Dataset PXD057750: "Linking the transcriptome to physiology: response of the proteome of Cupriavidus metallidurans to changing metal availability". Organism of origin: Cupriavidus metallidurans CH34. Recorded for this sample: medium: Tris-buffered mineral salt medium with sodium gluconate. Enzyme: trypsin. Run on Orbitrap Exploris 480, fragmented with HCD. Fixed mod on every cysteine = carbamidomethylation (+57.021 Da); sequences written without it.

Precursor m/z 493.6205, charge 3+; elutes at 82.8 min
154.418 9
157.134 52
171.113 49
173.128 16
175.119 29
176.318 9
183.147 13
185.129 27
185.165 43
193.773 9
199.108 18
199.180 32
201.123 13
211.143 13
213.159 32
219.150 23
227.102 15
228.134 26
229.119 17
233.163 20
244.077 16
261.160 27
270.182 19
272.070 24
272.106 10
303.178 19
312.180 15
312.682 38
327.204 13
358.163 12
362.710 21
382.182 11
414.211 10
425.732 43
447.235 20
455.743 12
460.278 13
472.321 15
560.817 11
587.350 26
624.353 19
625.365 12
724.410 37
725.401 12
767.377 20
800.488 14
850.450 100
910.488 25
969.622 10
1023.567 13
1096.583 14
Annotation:
mz,ion
850.45,y8
171.11,b2
425.73,y8 2+
312.68,y6 2+
175.12,y1
270.18,b3
624.35,y6
1096.58,y10
560.82,b11 2+
Candidate sequences:
1. AVVIFVPEHGAALR (confident, 99%)
Modified residues: none
Elemental formula: C69H111N19O17
Calculated monoisotopic mass: 1477.8405 Da
Precursor mass error: -0.6 ppm
Explained intensity: 29%
Backbone bonds with an ion: 7 of 13
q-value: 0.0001
Source protein: Endoglucanase involved in cellulose biosynthesis (bcsG, Q1LL40)
Species: Cupriavidus metallidurans
Precursor neutral mass: 1477.840 Da
Residues the ladder does not order: A1-V2, F5-V6, P7-E8, H9-A11, A12-L13